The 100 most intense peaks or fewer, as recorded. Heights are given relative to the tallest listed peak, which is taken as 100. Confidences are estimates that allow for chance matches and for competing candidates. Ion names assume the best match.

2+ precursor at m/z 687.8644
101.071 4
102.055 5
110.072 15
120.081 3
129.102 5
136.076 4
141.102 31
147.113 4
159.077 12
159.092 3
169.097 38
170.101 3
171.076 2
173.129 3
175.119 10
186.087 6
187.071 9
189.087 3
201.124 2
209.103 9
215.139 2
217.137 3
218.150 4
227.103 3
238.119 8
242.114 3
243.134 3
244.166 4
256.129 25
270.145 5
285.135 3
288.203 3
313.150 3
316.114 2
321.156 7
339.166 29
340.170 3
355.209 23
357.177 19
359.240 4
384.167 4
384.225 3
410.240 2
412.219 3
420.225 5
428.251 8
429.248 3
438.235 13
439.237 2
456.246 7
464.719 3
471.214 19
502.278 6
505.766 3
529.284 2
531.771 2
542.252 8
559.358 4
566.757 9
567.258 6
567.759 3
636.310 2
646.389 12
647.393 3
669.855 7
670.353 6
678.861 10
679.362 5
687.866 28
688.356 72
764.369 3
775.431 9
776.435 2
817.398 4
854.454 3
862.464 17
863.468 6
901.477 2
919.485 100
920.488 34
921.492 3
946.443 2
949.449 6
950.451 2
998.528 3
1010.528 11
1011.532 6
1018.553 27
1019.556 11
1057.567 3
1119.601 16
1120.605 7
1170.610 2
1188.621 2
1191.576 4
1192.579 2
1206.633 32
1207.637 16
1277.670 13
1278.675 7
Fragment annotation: 175.119 y1 +R; 288.203 y2 +L; 359.240 y3 +A; 559.358 y5 +SL; 646.389 y6 +S; 775.431 y7 +E; 862.464 y8 +S; 919.485 y9 +G; 1018.553 y10 +V; 1119.601 y11 +T; 1206.633 y12 +S; 1277.670 y13 +A; 169.097 b2 +PA; 256.129 b3 +S; 357.177 b4 +T; 456.246 b5 +V; 901.477 y9-H2O; 1188.621 y12-H2O; 238.119 b3-H2O; 339.166 b4-H2O; 438.235 b5-H2O; 141.102 a2; 428.251 a5; 678.861 parent-H2O++; 687.866 parent++; 159.077 internal-AS; 171.076 internal-ST-H2O; 173.129 internal-TV-CO; 189.087 internal-ST; 201.124 internal-TV; 102.055 Imm-E; 170.101 b2 isotope; 340.170 b4-H2O isotope; 439.237 b5-H2O isotope; 647.393 y6 isotope; 679.362 parent-H2O++ isotope; 776.435 y7 isotope; 863.468 y8 isotope; 920.488 y9 isotope; 921.492 y9 2nd isotope; 1019.556 y10 isotope; 1120.605 y11 isotope; 1207.637 y12 isotope; 1278.675 y13 isotope
Proposed sequence: PASTVGSESSLALR, secure, 99%
Calculated monoisotopic mass: 1373.7151 Da; Precursor mass error: -0.6 ppm; Backbone bonds with an ion: 12 of 13; Protein match: Scavenger receptor cysteine-rich domain-containing protein DMBT1 (DMBT1, Q9UGM3); Taxon: Homo sapiens; Order taken from the database: S10-L11

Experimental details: The sample comes from Homo sapiens. Spectra were acquired by HCD fragmentation.